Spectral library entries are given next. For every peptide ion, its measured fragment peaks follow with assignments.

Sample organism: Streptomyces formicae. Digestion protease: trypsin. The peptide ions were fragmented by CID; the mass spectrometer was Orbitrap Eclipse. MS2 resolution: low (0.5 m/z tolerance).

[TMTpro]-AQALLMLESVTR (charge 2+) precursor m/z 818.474
376.25;9 "b1"
390.26;9
418.28;48 "y7^2"
451.28;13
462.23;12 "y4"
504.16;14 "b2"
523.31;9
531.38;53 "y9^2"
531.89;21
532.35;15
575.35;10 "b3"
588.45;61
589.34;9
644.83;17
645.47;16
652.40;9
653.31;12
659.46;17
670.32;8 "b4-18"
671.32;17 "b4-17"
687.46;100
688.47;22
696.37;18
697.37;17
705.28;10
707.22;10
778.24;9
781.89;9
782.42;15
783.55;84 "b5-18"
784.45;9
788.05;11
790.49;15
792.32;11
796.40;14
797.23;32
800.47;54
801.48;15 "b5"
803.87;9
806.37;19
807.07;8
809.38;14 "parent-18^2"
810.01;10
932.45;10 "b6"
948.44;10 "y8"
949.44;10
1043.52;22 "y9-18"
1044.05;11
1045.56;9 "b7"
1061.47;16 "y9"
1103.57;11
1132.61;17 "y10"
1146.52;9
1147.51;10
1164.43;11
1165.40;12
1174.65;16 "b8"
1260.68;34 "y11"
1406.74;10
1475.72;29
1478.75;14
1479.75;42
1480.80;88
1481.77;19
Conf.: almost certain

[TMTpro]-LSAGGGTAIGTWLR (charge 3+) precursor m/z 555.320
175.10;6 "y1"
288.17;10 "y2"
322.21;5
410.64;6
418.39;9 "b1"
424.77;18 "b7^2"
425.24;5
437.22;5
437.95;12
438.33;11
450.30;5 "y8-18^2"
450.90;8
451.28;91 "b8-18^2"
451.72;16
452.21;5
460.27;48 "b8^2"
460.82;12
462.20;6
474.30;14 "y3"
481.75;10
494.86;19
506.43;10
507.84;35
508.42;12
516.82;100
517.36;22
524.96;13
525.31;10
528.44;10
528.95;88
534.45;9
535.03;11
537.33;67
538.29;9
543.51;73
545.27;20 "b10^2 or y11^2"
546.35;39
546.83;9
549.25;15
575.27;11 "y4"
595.86;10 "b11^2"
614.53;7
632.40;82 "y5"
633.36;25
645.49;9
656.36;8
656.93;6
679.94;11 "b12-18^2"
680.36;7
688.81;6 "b12^2"
689.28;5
713.86;8
714.26;9
727.40;13 "y6-18"
745.46;57 "y6"
746.06;8
746.55;10
747.43;6
774.35;5
787.37;7
787.72;9
816.45;8 "y7"
919.59;5 "b8"
949.64;6
Conf.: almost certain